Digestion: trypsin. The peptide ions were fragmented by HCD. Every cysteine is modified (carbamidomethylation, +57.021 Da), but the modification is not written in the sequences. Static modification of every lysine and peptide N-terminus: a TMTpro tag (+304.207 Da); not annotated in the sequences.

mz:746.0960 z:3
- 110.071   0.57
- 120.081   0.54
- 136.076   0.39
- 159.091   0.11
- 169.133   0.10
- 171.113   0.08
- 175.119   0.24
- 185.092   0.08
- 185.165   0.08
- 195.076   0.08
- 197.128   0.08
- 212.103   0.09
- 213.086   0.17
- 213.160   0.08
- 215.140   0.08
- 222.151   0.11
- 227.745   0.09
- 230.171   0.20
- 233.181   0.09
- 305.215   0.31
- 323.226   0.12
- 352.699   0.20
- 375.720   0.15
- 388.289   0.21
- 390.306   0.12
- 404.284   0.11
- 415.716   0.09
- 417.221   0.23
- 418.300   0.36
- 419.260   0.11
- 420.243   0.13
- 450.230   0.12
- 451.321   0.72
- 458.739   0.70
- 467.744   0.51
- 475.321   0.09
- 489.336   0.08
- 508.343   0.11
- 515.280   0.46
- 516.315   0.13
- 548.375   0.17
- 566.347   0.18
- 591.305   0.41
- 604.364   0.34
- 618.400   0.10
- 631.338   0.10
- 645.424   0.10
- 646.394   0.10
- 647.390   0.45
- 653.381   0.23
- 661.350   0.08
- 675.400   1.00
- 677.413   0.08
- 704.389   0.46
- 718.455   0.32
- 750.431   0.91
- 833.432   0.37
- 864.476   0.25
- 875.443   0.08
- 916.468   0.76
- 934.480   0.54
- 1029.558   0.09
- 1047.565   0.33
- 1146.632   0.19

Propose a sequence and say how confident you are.
GDNLETLVLLNPSDK (98%)

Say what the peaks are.
tag ion (305.215), y4^2+ (375.720), y1 (451.321), y2 (566.347), b3 (591.305), y3 (653.381), b4 (704.389), y4 (750.431), b5 (833.432), y5 (864.476), b6-H2O (916.468), b6 (934.480), b7-H2O (1029.558), b7 (1047.565), b8 (1146.632)

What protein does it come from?
Microtubule-associated protein 1S (MAP1S, Q66K74), residues 82 to 96.

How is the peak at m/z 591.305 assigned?
It is b3 at m/z 591.305: the first 3 residues (GDN), charge 1+.

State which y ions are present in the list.
y1, y2, y3, y4 and y5.